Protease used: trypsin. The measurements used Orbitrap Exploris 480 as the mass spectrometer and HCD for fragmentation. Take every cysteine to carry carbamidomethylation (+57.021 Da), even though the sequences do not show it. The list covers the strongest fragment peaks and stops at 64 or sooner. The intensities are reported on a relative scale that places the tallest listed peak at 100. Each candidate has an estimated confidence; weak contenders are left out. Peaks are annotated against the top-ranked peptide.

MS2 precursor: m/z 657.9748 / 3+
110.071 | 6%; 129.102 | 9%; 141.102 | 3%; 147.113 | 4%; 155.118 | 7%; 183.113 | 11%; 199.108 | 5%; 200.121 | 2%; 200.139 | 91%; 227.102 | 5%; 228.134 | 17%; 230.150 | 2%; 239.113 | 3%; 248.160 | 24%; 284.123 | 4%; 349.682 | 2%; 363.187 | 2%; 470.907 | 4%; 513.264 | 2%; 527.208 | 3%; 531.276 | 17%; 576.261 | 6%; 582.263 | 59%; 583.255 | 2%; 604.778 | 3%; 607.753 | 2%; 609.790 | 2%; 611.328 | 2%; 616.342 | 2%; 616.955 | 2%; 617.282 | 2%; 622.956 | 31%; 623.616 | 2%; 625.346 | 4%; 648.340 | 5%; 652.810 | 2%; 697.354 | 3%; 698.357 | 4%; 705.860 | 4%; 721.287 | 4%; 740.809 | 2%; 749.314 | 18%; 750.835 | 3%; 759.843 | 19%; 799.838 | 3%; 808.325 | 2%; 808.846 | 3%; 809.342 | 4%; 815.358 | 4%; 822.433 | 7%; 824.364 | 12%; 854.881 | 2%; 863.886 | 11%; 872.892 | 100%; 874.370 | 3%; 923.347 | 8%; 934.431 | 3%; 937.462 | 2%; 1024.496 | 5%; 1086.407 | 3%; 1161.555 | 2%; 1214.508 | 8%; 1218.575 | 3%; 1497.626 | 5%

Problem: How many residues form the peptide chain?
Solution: It has 18 residues.

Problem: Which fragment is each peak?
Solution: y1 +K at 147.113; y2 +T at 248.160; y3 +D at 363.187; y5 +PA at 531.276; y7 +YK at 822.433; y8 +D at 937.462; y9 +S at 1024.496; y10 +H at 1161.555; y11 +G at 1218.575; y11(2+) at 609.790; y14(2+) +GNE at 759.843; y15(2+) +E at 824.364; y16(2+) +P at 872.892; y16(3+) at 582.263; b2 +NL at 228.134; y1-H2O at 129.102; y2-H2O at 230.150; y5-H2O at 513.264; y14-H2O(2+) at 750.835; y15-H2O(2+) at 815.358; y16-H2O(2+) at 863.886; a2 at 200.139; int. PE-CO at 199.108; int. PE at 227.102; int. PEG at 284.123; int. PEGNE at 527.208; imm(H) at 110.071

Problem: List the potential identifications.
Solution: NLPEGNEGHSDYKPADTK
Reliability: 99%